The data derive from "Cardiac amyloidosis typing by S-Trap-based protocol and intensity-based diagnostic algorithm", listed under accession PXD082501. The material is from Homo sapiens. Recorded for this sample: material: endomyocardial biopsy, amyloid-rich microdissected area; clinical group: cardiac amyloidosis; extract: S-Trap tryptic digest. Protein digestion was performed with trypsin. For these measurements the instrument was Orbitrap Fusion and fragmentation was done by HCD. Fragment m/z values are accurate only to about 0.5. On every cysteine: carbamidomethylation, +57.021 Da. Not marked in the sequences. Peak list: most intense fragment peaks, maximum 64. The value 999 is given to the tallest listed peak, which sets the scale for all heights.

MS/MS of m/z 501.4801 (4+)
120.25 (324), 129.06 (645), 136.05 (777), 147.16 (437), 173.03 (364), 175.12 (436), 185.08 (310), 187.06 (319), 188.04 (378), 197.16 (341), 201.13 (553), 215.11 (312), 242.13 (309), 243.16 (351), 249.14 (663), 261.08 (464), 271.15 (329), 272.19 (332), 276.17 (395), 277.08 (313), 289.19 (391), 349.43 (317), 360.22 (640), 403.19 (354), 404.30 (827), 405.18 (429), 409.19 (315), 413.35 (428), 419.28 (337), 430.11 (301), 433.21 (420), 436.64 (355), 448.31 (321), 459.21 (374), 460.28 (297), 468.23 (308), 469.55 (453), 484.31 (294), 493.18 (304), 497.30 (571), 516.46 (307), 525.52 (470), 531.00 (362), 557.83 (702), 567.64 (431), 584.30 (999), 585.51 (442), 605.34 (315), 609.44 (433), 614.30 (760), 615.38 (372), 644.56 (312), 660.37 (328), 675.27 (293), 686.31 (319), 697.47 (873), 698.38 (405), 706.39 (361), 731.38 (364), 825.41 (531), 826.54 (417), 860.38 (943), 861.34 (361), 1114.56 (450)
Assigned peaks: 175.12 (y1), 289.19 (y2), 360.22 (y3), 497.30 (y4), 584.30 (y5), 697.47 (y6), 825.41 (y7), 261.08 (b2), 433.21 (b4), 660.37 (b6), 271.15 (y2-H2O), 698.38 (y6 isotope)
Hits:
1. MEGDLNEM[+15.9949]EIQLSHANR, probability 70%
2. M[+15.9949]EGDLNEMEIQLSHANR, probability 30%
The site of the modification is ambiguous.
Precursor neutral mass: 2001.891 Da